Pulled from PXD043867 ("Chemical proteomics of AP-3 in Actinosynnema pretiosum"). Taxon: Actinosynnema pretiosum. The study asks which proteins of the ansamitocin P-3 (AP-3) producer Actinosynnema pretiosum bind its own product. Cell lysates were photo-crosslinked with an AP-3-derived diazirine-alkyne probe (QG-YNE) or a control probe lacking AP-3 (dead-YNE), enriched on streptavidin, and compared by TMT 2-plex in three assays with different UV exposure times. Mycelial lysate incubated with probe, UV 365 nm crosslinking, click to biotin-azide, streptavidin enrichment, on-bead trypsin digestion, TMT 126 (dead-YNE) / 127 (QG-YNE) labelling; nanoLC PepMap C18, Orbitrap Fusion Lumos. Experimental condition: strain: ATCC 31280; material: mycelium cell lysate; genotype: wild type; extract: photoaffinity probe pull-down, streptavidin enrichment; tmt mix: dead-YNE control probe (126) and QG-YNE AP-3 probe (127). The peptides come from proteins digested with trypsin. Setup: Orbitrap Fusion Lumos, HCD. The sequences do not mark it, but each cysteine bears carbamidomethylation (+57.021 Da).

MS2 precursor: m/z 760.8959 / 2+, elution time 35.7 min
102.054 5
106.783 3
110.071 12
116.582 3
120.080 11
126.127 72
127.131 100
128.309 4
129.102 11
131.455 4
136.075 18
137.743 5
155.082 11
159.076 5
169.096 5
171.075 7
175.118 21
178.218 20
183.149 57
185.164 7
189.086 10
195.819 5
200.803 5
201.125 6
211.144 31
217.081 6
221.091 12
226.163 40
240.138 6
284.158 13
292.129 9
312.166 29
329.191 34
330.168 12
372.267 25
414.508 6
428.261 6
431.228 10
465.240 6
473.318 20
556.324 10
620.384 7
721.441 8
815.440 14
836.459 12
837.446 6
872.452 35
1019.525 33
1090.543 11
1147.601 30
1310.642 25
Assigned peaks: 175.118 (y1+) | 329.191 (y3+) | 428.261 (y4+) | 556.324 (y6+) | 815.440 (y9+) | 872.452 (y10+) | 1019.525 (y11+) | 1090.543 (y12+) | 1147.601 (y13+) | 1310.642 (y14+) | 211.144 (b2+) | 431.228 (b4+) | 312.166 (y3-NH3+) | 183.149 (a2+) | 155.082 (PG internal) | 159.076 (GT internal) | 221.091 (YG internal) | 292.129 (YGA internal) | 120.080 (immonium F) | 136.075 (immonium Y)
Leading candidate: PLYGAFGGTTGAVPGR (0.99)
Elemental formula: C69H105N19O20; Calculated mass: 1519.7783 Da; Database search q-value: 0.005; Measured neutral mass: 1519.777 Da; Residues whose order the peaks leave open: P1-L2, G8-T10, G11-A12, P14-G15